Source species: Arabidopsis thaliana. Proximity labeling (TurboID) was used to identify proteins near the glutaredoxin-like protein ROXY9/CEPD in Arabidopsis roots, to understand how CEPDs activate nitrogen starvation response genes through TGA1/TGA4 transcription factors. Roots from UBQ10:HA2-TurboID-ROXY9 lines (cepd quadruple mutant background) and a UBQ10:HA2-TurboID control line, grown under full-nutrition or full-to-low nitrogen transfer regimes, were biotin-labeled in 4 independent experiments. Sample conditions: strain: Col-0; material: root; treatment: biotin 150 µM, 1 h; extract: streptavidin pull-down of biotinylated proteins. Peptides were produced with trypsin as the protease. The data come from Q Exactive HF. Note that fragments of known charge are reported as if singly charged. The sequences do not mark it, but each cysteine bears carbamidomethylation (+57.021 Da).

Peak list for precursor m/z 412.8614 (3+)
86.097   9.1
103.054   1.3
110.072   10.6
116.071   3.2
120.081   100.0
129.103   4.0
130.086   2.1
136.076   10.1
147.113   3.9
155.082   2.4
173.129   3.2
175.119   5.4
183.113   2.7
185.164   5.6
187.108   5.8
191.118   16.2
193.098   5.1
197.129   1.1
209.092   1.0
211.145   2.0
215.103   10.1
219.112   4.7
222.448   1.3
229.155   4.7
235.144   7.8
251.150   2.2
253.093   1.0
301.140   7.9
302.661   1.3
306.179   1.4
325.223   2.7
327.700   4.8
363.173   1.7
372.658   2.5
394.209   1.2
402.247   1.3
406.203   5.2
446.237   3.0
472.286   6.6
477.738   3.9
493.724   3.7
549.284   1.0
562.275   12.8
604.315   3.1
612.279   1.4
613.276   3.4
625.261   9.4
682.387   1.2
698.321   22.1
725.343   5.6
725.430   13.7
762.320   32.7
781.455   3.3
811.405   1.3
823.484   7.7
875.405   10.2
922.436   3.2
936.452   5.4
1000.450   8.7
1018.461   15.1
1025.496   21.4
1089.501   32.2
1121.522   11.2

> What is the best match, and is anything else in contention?
  FAE[+14.0157]LHDTSM[+15.9949]R 0.90

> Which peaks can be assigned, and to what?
{"F immonium": 120.081, "y6": 762.320, "y9": 1089.501, "y6-CH4SO": 698.321, "y9-CH4SO": 1025.496, "a2": 191.118, "y8": 1018.461, "H immonium": 110.072, "y7": 875.405, "internal AE[+14.0157]": 215.103, "y5": 625.261, "L/I immonium": 86.097, "y8-H2O": 1000.450, "internal AE[+14.0157]-CO": 187.108, "y1": 175.119, "b2": 219.112, "y4-CH4SO": 446.237, "y6-H2O 2+": 372.658, "internal LH": 251.150, "y7-CH4SO": 811.405, "internal E[+14.0157]LH": 394.209, "internal HD": 253.093}

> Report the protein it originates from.
Acetyl-CoA carboxylase 1 (ACC1, Q38970), residues 2102 to 2111; it is shared, with other genes numbering 8.

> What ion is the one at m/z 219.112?
m/z 219.112 = b2; the first 2 residues (FA), charge 1+.

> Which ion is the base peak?
Peak m/z 120.081 -> F immonium: the immonium ion of phenylalanine.

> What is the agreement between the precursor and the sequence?
The deviation from the calculated m/z of 412.8608 is +1.5 ppm.